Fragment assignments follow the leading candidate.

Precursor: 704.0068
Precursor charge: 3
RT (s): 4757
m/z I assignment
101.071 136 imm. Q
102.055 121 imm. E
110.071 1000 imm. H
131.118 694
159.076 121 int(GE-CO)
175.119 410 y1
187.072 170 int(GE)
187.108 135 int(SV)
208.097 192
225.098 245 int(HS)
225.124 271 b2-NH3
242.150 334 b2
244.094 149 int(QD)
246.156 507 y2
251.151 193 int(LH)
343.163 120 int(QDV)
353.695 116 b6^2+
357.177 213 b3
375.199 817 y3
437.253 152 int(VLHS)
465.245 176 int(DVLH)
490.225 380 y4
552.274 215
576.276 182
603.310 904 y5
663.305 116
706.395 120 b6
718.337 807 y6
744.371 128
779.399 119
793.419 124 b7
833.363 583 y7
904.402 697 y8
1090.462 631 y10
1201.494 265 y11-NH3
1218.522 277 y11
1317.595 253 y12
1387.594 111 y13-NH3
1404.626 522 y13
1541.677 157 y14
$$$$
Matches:
- LQDVLHSVQGEADDLDEAR 99%
Modifications: none
Precursor error: +0.5 ppm
Order not shown by the fragments: L1-Q2, V4-L5, G10-E11

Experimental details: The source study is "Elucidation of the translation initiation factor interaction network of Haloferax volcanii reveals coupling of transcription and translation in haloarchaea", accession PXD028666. The sample is from Haloferax volcanii. The study maps the protein-protein interaction network of archaeal translation initiation factors and RNA polymerase subunits in Haloferax volcanii. N-terminally His6-tagged baits were overproduced in deletion or wild-type strains, affinity isolated under high salt, and co-isolated proteins identified by LC-MS/MS, with DHFR-overproducing and empty-vector strains as negative controls, in three biological replicates. Sample conditions: material: cytoplasmic extract, nickel affinity eluate; extract: His6-tag co-affinity isolation, tryptic digest. Proteins were cut into peptides with trypsin. Instrument = LTQ Orbitrap Velos; fragmentation = HCD.